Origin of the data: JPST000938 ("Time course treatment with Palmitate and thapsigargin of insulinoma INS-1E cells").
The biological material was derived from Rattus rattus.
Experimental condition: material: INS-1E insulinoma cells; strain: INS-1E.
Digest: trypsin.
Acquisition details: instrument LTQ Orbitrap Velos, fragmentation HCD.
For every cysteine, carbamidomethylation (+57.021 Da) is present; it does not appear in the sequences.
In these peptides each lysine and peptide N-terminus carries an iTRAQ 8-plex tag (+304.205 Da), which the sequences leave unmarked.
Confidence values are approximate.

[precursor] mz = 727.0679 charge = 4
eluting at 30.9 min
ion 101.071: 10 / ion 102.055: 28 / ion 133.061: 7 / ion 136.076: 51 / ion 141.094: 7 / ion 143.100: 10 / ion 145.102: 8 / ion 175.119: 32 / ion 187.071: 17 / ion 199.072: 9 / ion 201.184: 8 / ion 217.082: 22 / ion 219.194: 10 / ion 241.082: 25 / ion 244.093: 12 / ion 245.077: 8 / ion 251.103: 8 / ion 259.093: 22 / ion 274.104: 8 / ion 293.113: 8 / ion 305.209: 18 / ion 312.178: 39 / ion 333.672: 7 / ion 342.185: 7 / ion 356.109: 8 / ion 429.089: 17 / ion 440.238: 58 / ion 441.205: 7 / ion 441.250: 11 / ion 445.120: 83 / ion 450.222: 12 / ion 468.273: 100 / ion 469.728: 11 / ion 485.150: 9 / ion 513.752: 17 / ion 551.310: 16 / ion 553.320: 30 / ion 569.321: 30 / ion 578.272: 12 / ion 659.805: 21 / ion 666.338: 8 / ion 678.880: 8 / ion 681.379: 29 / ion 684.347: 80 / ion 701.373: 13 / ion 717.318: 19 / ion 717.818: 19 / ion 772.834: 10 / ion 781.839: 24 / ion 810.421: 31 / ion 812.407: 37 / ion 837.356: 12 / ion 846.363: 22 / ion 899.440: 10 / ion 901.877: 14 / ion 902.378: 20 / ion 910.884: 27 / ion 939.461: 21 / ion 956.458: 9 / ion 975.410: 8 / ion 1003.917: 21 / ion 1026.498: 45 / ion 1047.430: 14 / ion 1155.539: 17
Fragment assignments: 175.12 = y1; 312.18 = y2; 440.24 = y3; 553.32 = y4; 681.38 = y5; 810.42 = y6; 939.46 = y7; 1026.50 = y8; 513.75 = y8 2+; 1155.54 = y9; 578.27 = y9 2+; 659.81 = y10 2+; 717.32 = y11 2+; 781.84 = y12 2+; 846.36 = y13 2+; 910.88 = y14 2+; 975.41 = y15 2+; 1003.92 = y16 2+; 1047.43 = y17 2+; 468.27 = b1; 569.32 = b2; 684.35 = b3; 812.41 = b4; 899.44 = b5; 956.46 = b6; 772.83 = y12-H2O 2+; 837.36 = y13-H2O 2+; 901.88 = y14-H2O 2+; 551.31 = b2-H2O; 666.34 = b3-H2O; 187.07 = internal GE; 199.07 = internal TD-H2O; 217.08 = internal TD; 241.08 = internal EE-H2O; 244.09 = internal DQ; 245.08 = internal ED; 259.09 = internal EE; 274.10 = internal SGE; 293.11 = internal YE; 101.07 = imm(Q); 102.06 = imm(E); 136.08 = imm(Y); 305.21 = intact tag; 717.82 = y11 2+ isotope; 902.38 = y14-H2O 2+ isotope
Possible identities: {"YTDQSGEEEEDYESEEQIQHR": "99%"}
Modifications: only the fixed ones; Formula: C113[13C]7H177N32[15N]O51; Calculated monoisotopic mass: 2904.2476 Da; Matched intensity: 81%; Bonds covered: 20 of 20; Order taken from the database: none